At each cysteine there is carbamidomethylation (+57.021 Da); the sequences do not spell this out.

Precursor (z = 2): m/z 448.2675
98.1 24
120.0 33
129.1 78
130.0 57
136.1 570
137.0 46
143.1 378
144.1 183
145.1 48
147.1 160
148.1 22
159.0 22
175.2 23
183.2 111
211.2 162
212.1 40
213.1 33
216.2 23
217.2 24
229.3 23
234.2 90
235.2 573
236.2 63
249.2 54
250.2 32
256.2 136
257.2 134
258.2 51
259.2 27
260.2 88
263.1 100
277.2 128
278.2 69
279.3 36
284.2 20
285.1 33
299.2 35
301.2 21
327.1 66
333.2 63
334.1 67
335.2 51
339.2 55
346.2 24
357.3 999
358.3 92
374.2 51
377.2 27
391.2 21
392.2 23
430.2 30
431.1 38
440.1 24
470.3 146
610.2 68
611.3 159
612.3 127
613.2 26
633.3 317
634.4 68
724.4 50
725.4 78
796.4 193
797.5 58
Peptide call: VYYLPLK
Posterior probability: 0.99
PTMs: none; Monoisotopic mass: 894.5215 Da; Mass error: -1.2 ppm; Backbone bonds with an ion: 6 of 6; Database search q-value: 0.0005; From protein: Phosphatidylinositol N-acetylglucosaminyltransferase subunit A (PIGA, P37287); Protein positions: 89-95; Taxon: Homo sapiens; Measured neutral mass: 894.520 Da
Marked peaks:
98.1 24 ?
120.0 33 ?
129.1 78 y1-H2O
130.0 57 ?
136.1 570 imm. Y
137.0 46 ?
143.1 378 ?
144.1 183 ?
145.1 48 ?
147.1 160 y1
148.1 22 ?
159.0 22 ?
175.2 23 ?
183.2 111 ?
211.2 162 ?
212.1 40 ?
213.1 33 ?
216.2 23 ?
217.2 24 ?
229.3 23 ?
234.2 90 ?
235.2 573 a2
236.2 63 ?
249.2 54 ?
250.2 32 ?
256.2 136 ?
257.2 134 ?
258.2 51 ?
259.2 27 ?
260.2 88 y2
263.1 100 b2
277.2 128 ?
278.2 69 ?
279.3 36 ?
284.2 20 ?
285.1 33 ?
299.2 35 ?
301.2 21 ?
327.1 66 ?
333.2 63 ?
334.1 67 ?
335.2 51 ?
339.2 55 y3-H2O
346.2 24 ?
357.3 999 y3
358.3 92 y3 M+1
374.2 51 ?
377.2 27 ?
391.2 21 ?
392.2 23 ?
430.2 30 ?
431.1 38 ?
440.1 24 ?
470.3 146 y4
610.2 68 ?
611.3 159 ?
612.3 127 ?
613.2 26 ?
633.3 317 y5
634.4 68 y5 M+1
724.4 50 ?
725.4 78 ?
796.4 193 y6
797.5 58 y6 M+1

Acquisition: The study's record names Homo sapiens and Human coronavirus OC43. The sample: strain: HEK293; material: cells. Digestion protease: trypsin. The instrument in this experiment was Orbitrap Fusion Lumos; ions were fragmented by HCD. Expect fragment mass errors of up to 0.5 m/z.